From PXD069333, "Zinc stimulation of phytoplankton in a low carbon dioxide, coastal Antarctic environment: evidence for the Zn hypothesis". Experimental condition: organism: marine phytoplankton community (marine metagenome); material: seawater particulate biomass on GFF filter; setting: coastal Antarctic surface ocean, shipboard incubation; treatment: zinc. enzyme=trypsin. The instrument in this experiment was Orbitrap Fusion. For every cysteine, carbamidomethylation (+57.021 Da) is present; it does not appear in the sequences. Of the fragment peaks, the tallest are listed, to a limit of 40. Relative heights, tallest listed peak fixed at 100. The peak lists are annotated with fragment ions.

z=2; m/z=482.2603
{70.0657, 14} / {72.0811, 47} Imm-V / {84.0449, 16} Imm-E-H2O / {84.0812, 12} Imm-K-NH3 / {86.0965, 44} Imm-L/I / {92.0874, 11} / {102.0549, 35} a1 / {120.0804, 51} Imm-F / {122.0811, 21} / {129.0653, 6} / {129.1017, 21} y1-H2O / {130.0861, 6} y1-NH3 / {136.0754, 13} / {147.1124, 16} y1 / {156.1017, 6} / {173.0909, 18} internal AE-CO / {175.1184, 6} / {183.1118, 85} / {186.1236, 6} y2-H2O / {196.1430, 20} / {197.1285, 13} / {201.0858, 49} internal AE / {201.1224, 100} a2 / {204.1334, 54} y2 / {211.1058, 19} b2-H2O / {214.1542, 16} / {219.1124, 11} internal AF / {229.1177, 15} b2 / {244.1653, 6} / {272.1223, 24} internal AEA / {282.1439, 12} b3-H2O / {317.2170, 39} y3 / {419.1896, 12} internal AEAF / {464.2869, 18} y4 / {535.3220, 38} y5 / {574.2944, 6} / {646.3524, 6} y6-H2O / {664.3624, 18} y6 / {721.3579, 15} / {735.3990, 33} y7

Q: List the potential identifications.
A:
1. EVAEAFLGK (confidence 0.99)